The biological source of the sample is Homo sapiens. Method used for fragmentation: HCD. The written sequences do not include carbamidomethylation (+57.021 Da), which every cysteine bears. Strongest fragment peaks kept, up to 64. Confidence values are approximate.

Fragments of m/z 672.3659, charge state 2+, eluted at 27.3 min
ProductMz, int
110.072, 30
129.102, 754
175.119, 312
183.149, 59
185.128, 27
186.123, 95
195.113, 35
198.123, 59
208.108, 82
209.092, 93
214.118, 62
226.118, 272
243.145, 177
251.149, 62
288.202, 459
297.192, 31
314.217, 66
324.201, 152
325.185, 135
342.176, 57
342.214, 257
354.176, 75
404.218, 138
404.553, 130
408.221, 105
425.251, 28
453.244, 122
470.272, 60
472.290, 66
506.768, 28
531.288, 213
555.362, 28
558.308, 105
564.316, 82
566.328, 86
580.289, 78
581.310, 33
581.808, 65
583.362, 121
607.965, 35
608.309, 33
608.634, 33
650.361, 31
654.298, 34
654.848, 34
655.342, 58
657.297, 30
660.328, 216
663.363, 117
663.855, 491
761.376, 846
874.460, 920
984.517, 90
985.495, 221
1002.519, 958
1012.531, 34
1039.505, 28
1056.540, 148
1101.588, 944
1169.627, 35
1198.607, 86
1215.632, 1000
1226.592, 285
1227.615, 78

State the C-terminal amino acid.
Arginine [R].

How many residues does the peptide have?
The peptide is 11 residues long.

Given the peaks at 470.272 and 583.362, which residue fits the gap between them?
Taking the difference yields 113.090, in agreement with leucine or isoleucine (L/I), residue mass 113.084.

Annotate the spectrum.
175.119: y1 +R, 288.202: y2 +I, 531.288: y4 +NE, 660.328: y5 +E, 761.376: y6 +T, 874.460: y7 +L, 1002.519: y8 +Q, 1101.588: y9 +V, 1215.632: y10 +N, 243.145: b2 +KN, 342.214: b3 +V, 470.272: b4 +Q, 583.362: b5 +L, 1056.540: b9, 984.517: y8-H2O, 985.495: y8-NH3, 1198.607: y10-NH3, 226.118: b2-NH3, 324.201: b3-H2O, 325.185: b3-NH3, 453.244: b4-NH3, 566.328: b5-NH3, 1039.505: b9-NH3, 314.217: a3, 555.362: a5, 663.363: parent-H2O++, 663.855: parent-NH3++, 186.123: int(NV-CO), 214.118: int(NV), 342.176: int(NVQ)

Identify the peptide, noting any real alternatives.
KNVQLTENEIR [99%]

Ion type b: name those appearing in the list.
b2, b3, b4, b5 and b9.